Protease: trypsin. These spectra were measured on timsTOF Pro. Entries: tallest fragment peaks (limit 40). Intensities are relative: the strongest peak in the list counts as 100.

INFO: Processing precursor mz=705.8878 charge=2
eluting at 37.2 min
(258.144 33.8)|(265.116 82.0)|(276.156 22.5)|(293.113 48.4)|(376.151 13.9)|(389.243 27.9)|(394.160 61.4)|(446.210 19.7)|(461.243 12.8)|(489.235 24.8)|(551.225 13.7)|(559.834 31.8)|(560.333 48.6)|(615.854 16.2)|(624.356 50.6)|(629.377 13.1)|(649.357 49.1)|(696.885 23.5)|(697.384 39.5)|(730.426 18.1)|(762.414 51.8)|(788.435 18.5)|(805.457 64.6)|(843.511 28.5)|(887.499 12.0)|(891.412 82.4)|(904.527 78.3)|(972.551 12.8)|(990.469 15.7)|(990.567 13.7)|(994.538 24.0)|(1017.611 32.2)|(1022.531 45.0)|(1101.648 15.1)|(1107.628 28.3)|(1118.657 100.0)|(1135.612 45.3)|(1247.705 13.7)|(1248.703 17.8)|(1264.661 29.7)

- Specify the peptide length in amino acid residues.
  The peptide has 11 residues.

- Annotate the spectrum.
  276.16 (y2 +EK) | 389.24 (y3 +I) | 649.36 (y5 +PY) | 805.46 (y6 +R) | 904.53 (y7 +V) | 1017.61 (y8 +I) | 1118.66 (y9 +T) | 559.83 (y9^2) | 1247.71 (y10 +E) | 624.36 (y10^2) | 293.11 (b2 +YE) | 394.16 (b3 +T) | 762.41 (b6 +IVR) | 1022.53 (b8 +PY) | 1135.61 (b9 +I) | 1264.66 (b10 +E) | 258.14 (y2-H2O) | 788.44 (y6-NH3) | 887.50 (y7-NH3) | 376.15 (b3-H2O) | 489.24 (b4-H2O) | 265.12 (a2) | 994.54 (a8) | 1107.63 (a9) | 696.89 (parent-H2O^2) | 697.38 (parent-H2O^2 13C) | 1248.70 (y10 13C)

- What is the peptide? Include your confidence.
  YETIVRPYIEK (confidence 99%)